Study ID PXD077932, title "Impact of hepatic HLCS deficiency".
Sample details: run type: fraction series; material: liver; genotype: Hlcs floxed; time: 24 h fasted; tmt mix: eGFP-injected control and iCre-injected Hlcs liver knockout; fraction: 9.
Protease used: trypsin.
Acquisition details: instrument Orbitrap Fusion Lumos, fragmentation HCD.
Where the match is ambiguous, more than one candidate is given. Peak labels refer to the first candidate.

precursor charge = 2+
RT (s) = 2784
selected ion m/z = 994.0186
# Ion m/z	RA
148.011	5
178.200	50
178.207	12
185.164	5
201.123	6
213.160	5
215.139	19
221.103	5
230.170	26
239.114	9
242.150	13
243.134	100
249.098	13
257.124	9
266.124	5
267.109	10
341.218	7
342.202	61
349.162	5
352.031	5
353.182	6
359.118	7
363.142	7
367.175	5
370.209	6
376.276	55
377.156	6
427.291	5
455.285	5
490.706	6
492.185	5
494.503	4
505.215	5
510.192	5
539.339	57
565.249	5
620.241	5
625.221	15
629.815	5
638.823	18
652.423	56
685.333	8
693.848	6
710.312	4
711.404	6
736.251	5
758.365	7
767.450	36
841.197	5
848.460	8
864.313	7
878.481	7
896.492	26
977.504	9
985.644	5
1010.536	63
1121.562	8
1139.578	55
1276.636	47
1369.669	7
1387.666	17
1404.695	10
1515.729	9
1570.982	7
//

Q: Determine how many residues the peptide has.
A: A total of 14 residues.

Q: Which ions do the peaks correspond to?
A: 185.164 [int. VL-CO]; 213.160 [int. VL]; 215.139 [a2]; 230.170 [cleaved tag]; 239.114 [int. HE-CO]; 242.150 [int. LQ]; 243.134 [b2]; 249.098 [int. HE-H2O]; 257.124 [int. QQ]; 266.124 [int. QH]; 267.109 [int. HE]; 341.218 [int. VLQ]; 342.202 [b3]; 359.118 [int. NED]; 370.209 [int. LQQ]; 376.276 [y1]; 427.291 [a4]; 455.285 [b4]; 510.192 [int. HENE]; 539.339 [y2]; 629.815 [y8-H2O++]; 638.823 [y8++]; 652.423 [y3]; 693.848 [y9-H2O++]; 711.404 [b6]; 758.365 [y10-NH3++]; 767.450 [y4]; 848.460 [b7]; 878.481 [y5-H2O]; 896.492 [y5]; 977.504 [b8]; 1010.536 [y6]; 1121.562 [y7-H2O]; 1139.578 [y7]; 1276.636 [y8]; 1387.666 [y9-NH3]; 1404.695 [y9]; 1515.729 [y10-NH3]

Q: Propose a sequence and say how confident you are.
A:
#1 IEVLQQHENEDIYK[+229.1629] (prob. 0.99)

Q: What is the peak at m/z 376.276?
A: The peak at m/z 376.276 is y1: the last residue (K), charge 1+.

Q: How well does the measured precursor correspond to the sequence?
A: Against the calculated m/z of 994.0203, the error is -1.7 ppm.

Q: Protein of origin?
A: Importin subunit alpha-4 (Kpna3, O35344), residues 462 to 475.